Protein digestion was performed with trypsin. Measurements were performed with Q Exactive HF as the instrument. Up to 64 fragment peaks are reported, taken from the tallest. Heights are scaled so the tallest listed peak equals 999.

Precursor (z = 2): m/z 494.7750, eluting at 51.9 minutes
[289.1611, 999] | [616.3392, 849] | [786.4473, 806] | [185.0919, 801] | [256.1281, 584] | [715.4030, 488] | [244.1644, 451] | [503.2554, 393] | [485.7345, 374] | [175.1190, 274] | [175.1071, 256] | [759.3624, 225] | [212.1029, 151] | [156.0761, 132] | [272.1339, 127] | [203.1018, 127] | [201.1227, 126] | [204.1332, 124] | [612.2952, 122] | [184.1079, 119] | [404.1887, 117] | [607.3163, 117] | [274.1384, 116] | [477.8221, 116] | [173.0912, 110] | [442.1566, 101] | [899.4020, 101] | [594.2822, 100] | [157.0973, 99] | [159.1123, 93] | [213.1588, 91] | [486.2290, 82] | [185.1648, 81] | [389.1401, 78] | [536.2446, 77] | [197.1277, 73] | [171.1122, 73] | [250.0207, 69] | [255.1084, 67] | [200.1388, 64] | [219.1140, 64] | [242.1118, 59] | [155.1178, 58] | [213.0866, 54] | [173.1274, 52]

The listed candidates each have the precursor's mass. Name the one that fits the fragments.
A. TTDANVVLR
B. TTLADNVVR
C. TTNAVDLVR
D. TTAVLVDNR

Candidate D: TTAVLVDNR.

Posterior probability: 0.99
What each peak is: 289.1611 [y2] | 616.3392 [y5] | 786.4473 [y7] | 185.0919 [b2-H2O] | 256.1281 [b3-H2O] | 715.4030 [y6] | 503.2554 [y4] | 175.1190 [y1] | 175.1071 [a2] | 272.1339 [y2-NH3] | 203.1018 [b2] | 404.1887 [y3] | 274.1384 [b3] | 173.0912 [internal TA] | 213.1588 [internal VL] | 486.2290 [y4-NH3] | 185.1648 [internal VL-CO] | 171.1122 [internal AV]